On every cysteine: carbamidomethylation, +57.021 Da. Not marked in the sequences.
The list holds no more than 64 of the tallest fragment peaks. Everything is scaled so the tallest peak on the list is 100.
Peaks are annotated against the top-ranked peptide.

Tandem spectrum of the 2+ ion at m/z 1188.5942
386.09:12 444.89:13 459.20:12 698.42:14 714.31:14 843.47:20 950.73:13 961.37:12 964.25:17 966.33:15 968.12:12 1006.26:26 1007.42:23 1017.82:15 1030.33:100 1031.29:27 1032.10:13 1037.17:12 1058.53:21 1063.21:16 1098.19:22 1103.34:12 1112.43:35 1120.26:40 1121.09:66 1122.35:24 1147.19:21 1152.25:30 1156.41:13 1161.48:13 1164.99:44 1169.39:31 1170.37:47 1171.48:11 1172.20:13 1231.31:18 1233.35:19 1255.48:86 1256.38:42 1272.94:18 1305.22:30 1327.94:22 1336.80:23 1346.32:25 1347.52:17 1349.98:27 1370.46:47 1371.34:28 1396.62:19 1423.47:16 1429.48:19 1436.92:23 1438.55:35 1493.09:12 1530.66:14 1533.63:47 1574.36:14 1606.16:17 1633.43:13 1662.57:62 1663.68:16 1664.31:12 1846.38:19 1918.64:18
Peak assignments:
y5	459.20
y10	1030.33
y12	1255.48
y13	1370.46
y14	1533.63
y15	1662.57
b6	714.31
b8	1006.26
b9-18	1103.34
y10 13C	1031.29
y12 13C	1256.38
y13 13C	1371.34
y15 13C	1663.68
Candidates, best first:
- M[+15.9949]VQLLIEYDPQPPYDVGAPSK 90%
Molecular formula: C108H166N24O34S
Calculated monoisotopic mass: 2375.1719 Da
Precursor mass error: +0.8 ppm
Matched intensity: 33%
Cleavages seen: 6 of 20
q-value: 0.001

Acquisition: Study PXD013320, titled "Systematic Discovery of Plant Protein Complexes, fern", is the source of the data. The origin of the sample is Ceratopteris richardii. Sample conditions: run type: fraction series; material: frond extract; extract: native extract, size exclusion chromatography. Proteolytic enzyme: trypsin. Analysis was carried out on Orbitrap Fusion. Fragments were measured at unit resolution, so match them within 0.5 m/z.